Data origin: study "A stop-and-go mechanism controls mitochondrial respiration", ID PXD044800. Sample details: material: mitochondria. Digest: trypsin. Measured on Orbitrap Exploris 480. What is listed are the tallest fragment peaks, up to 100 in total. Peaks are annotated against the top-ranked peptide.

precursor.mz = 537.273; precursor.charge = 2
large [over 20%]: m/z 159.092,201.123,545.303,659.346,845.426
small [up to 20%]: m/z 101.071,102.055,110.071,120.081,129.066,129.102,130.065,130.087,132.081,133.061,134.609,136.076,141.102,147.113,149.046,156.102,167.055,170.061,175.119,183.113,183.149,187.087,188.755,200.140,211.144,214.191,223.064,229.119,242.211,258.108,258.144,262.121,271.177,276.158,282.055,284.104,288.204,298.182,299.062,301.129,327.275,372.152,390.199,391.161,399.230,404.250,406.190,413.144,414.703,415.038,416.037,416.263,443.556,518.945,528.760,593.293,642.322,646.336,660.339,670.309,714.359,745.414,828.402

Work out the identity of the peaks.
- y1, 175.119
- y2, 288.204
- y3, 416.263
- y4, 545.303
- y5, 659.346
- y6, 845.426
- b2, 229.119
- y2-NH3, 271.177
- y5-NH3, 642.322
- y6-NH3, 828.402
- y6-NH3++, 414.703
- a2, 201.123
- precursor-NH3++, 528.760
- int(EQ), 258.108
- int(WN), 301.129
- int(NEQ), 372.152
- imm Q, 101.071
- imm E, 102.055
- imm W, 159.092

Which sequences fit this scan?
DIWNEQIR
Confidence in the match: 99%
Alternatives: nothing close

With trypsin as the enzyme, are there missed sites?
Missed sites: 0.

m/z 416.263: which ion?
The signal at m/z 416.263 corresponds to y3, namely the last 3 residues (QIR), charge 1+.

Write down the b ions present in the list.
b2.

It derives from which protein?
MICOS complex subunit MIC12 (MIC12, P38341), residues 87 to 94.